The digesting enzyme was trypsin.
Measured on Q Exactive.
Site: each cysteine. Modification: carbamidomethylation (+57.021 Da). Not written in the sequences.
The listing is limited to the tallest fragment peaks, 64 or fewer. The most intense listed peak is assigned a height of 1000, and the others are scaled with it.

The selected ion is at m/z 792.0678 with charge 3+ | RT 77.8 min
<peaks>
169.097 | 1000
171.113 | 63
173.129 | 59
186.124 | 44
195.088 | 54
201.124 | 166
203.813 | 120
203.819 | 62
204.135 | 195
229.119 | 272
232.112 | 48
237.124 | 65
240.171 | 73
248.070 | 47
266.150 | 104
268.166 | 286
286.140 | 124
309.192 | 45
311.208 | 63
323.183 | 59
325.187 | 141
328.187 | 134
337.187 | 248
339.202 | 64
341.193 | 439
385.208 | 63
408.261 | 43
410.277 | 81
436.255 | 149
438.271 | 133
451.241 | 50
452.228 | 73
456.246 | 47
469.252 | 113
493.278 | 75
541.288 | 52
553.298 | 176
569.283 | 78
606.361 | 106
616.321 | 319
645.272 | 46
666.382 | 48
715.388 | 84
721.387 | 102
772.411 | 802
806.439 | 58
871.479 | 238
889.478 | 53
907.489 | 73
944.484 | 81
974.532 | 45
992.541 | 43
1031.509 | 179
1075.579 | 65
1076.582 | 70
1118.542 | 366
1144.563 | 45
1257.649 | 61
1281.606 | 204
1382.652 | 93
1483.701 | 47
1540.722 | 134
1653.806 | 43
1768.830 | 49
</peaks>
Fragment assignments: 169.097 (b2), 171.113 (int AV), 186.124 (y2-H2O), 195.088 (int HG), 201.124 (int ID-CO), 204.135 (y2), 229.119 (int ID), 248.070 (int SC), 266.150 (b3), 268.166 (int PAV), 286.140 (int GID), 309.192 (a4), 323.183 (y3-H2O), 325.187 (int PAVG), 337.187 (b4), 339.202 (int APAV), 341.193 (y3), 385.208 (int VGID), 408.261 (a5), 436.255 (b5), 438.271 (int PAVGI), 451.241 (y4-H2O), 452.228 (y4-NH3), 469.252 (y4), 493.278 (b6), 553.298 (int PAVGID), 606.361 (b7), 616.321 (y5), 715.388 (y6), 721.387 (b8), 772.411 (y7), 871.479 (y8), 974.532 (b11-H2O), 992.541 (b11), 1031.509 (y9), 1075.579 (b12-H2O), 1076.582 (b12-H2O M+1), 1118.542 (y10), 1281.606 (y11), 1382.652 (y12), 1483.701 (y13), 1540.722 (y14), 1653.806 (y15), 1768.830 (y16)
Best match: PAPAVGIDLGTTYSCVGVFQHGK
How sure: firm
Monoisotopic mass: 2373.1787 Da
Share of listed intensity explained: 84%
Bond coverage: 20 of 22
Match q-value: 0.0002
Measured neutral mass: 2373.182 Da
Residues the ladder does not order: P1-A2, G22-K23